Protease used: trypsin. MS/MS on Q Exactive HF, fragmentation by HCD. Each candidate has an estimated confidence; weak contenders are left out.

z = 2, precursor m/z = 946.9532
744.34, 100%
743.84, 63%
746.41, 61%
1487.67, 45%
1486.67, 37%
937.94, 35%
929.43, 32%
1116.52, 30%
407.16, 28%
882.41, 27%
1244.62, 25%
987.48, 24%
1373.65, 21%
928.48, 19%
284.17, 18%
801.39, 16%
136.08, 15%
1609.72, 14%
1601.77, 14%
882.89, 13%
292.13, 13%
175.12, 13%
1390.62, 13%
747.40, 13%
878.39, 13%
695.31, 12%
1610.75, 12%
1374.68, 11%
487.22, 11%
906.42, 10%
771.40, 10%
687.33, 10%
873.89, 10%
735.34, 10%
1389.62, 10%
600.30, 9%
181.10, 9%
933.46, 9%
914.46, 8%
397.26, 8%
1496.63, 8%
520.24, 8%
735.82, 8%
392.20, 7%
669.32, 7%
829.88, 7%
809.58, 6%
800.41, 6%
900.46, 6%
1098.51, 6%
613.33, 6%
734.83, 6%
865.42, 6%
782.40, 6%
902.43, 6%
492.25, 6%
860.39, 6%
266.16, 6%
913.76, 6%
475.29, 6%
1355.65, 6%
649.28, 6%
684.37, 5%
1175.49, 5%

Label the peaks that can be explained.
  284.17 y2 +HK
  397.26 y3 +L
  613.33 y5 +SE
  684.37 y6 +A
  771.40 y7 +S
  900.46 y8 +E
  987.48 y9 +S
  1116.52 y10 +E
  1244.62 y11 +K
  1373.65 y12 +E
  687.33 y12 2+
  1601.77 y14 +DI
  801.39 y14 2+
  865.42 y15 2+ +Q
  292.13 b2 +YQ
  407.16 b3 +D
  520.24 b4 +I
  649.28 b5 +E
  906.42 b7 +KE
  1496.63 b13
  1609.72 b14 +L
  873.89 b15 2+ +H
  266.16 y2-H2O
  1098.51 y10-H2O
  1355.65 y12-H2O
  492.25 a4
  937.94 precursor-H2O 2+
  136.08 imm. Y

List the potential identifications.
YQDIEKESESASELHK 99%

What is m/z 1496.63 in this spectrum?
The ion b13 gives the peak at m/z 1496.63; it corresponds to the first 13 residues (YQDIEKESESASE), charge 1+.

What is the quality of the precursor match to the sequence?
By calculation the m/z is 946.9473, which means an error of +6.3 ppm.

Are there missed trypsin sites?
1, namely after K6.